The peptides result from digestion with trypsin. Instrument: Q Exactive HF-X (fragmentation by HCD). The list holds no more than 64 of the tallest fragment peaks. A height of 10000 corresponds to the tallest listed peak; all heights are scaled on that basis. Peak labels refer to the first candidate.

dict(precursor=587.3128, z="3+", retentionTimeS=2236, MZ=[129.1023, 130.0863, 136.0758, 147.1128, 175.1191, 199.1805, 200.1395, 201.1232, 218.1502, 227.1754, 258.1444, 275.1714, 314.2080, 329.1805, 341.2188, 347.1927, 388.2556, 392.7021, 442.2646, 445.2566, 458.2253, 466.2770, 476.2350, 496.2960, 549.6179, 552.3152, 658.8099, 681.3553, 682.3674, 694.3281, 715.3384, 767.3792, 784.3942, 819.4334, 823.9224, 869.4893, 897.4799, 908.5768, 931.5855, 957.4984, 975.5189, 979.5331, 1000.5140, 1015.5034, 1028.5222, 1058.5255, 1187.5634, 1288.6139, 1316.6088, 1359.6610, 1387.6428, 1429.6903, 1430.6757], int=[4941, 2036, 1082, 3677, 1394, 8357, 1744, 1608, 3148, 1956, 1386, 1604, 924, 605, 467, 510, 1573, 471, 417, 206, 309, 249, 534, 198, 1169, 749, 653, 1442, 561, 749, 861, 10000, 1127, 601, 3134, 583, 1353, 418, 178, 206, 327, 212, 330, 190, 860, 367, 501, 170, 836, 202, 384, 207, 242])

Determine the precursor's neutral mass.
Evaluating 3 × (m/z − 1.00728) gives 1758.917 Da.

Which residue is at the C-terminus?
Lysine, symbol K.

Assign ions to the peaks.
ion	m/z
y1 +K	147.1128
y2 +A	218.1502
y3 +E	347.1927
y4 +E	476.2350
y7 +PFV	819.4334
y8 +R	975.5189
y9 2+ +K	552.3152
y11 2+ +EE	681.3553
y13 2+ +GD	767.3792
y14 2+ +L	823.9224
y14 3+	549.6179
b2 +LL	227.1754
y1-H2O	129.1023
y1-NH3	130.0863
y2-H2O	200.1395
y2-NH3	201.1232
y3-H2O	329.1805
y4-H2O	458.2253
a2	199.1805
int(EK)	258.1444

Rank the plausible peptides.
1) LLGDEEKRPFVEEAK: 99%